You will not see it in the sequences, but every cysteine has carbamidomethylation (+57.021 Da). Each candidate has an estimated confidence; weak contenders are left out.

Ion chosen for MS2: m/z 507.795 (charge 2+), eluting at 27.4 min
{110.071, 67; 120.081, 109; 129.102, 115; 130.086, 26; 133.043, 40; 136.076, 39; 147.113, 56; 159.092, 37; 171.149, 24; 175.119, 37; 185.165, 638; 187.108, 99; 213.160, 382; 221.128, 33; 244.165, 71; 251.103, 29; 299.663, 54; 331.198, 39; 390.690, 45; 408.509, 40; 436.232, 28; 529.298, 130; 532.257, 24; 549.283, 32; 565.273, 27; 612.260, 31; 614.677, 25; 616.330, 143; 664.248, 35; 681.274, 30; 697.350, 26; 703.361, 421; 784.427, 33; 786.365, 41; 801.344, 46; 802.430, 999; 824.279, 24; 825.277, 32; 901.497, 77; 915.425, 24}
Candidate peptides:
1. LVVSSPTSPK (confidence 99%)
Modified residues: none; Chemical formula: C45H79N11O15; Calculated monoisotopic mass: 1013.5757 Da; Cleavages seen: 8 of 9; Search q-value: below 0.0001; Taxon: Homo sapiens; Measured neutral mass: 1013.575 Da; Stretches of unproven order: P6-T7
Fragment matches:
{110.071, 67 none; 120.081, 109 none; 129.102, 115 y1-18; 130.086, 26 y1-17; 133.043, 40 none; 136.076, 39 none; 147.113, 56 y1; 159.092, 37 none; 171.149, 24 none; 175.119, 37 none; 185.165, 638 a2; 187.108, 99 internal-VS; 213.160, 382 b2; 221.128, 33 none; 244.165, 71 y2; 251.103, 29 none; 299.663, 54 y6-18^2+; 331.198, 39 y3; 390.690, 45 none; 408.509, 40 none; 436.232, 28 none; 529.298, 130 y5; 532.257, 24 none; 549.283, 32 none; 565.273, 27 none; 612.260, 31 none; 614.677, 25 none; 616.330, 143 y6; 664.248, 35 none; 681.274, 30 none; 697.350, 26 none; 703.361, 421 y7; 784.427, 33 y8-18; 786.365, 41 none; 801.344, 46 none; 802.430, 999 y8; 824.279, 24 none; 825.277, 32 none; 901.497, 77 y9; 915.425, 24 none}

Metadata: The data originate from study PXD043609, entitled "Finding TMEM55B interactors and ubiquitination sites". The sample was prepared from Homo sapiens. The study asks how the lysosomal protein TMEM55B coordinates cellular responses to oxidative stress. GFP-tagged TMEM55B (wild type or the PPXY-motif mutant P66A) was immunoprecipitated from U2OS cells treated with or without sodium arsenite, and the interactors and ubiquitination sites of TMEM55B were identified by mass spectrometry. Recorded for this sample: strain: U2OS; material: cells; genotype: overexpression of TMEM55B-GFP; extract: GFP immunoprecipitation, gel bands. The proteins had been digested by trypsin. MS/MS on Orbitrap Fusion Lumos, fragmentation by HCD.